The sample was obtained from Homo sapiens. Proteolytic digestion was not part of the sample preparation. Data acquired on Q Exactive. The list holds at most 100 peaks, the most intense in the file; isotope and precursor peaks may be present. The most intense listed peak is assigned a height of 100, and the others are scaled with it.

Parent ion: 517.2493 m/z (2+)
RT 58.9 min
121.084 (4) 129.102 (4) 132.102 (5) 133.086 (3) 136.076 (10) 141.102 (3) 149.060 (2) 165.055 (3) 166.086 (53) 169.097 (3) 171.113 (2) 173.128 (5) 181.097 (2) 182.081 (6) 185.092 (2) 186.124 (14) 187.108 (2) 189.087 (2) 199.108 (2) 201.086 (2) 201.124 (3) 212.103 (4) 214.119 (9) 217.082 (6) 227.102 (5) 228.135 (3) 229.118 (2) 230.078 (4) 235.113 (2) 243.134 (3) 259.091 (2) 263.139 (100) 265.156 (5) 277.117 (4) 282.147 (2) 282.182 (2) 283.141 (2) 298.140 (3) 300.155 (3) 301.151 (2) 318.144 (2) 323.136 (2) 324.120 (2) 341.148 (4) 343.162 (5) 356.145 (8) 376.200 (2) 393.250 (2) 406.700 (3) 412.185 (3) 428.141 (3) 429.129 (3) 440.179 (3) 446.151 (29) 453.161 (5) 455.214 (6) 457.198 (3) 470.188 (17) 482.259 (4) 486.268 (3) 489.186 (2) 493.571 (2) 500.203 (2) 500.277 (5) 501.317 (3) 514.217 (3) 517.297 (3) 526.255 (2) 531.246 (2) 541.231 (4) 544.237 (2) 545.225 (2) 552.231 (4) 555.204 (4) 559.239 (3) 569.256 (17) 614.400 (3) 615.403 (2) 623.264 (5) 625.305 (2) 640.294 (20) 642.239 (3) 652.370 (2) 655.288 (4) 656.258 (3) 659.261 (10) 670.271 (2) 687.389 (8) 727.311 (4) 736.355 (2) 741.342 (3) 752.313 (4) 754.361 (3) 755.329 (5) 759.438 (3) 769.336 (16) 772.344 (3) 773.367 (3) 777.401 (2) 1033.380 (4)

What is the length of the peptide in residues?
The peptide is 9 residues long.

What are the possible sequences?
NPEEVAEVF
How sure: 99%

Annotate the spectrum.
- 166.086: y1
- 640.294: b6
- 470.188: b4
- 569.256: b5
- 769.336: b7
- 356.145: internal-PEE
- 455.214: internal-PEEV
- 623.264: b6-NH3
- 265.156: y2
- 453.161: b4-NH3
- 552.231: b5-NH3
- 341.148: b3
- 212.103: b2
- 752.313: b7-NH3
- 300.155: internal-EVA
- 741.342: a7
- 282.147: internal-EVA-H2O
- 526.255: internal-PEEVA
- 324.120: b3-NH3
- 323.136: b3-H2O

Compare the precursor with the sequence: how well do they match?
Theory gives m/z 517.2455; the error is then +7.4 ppm.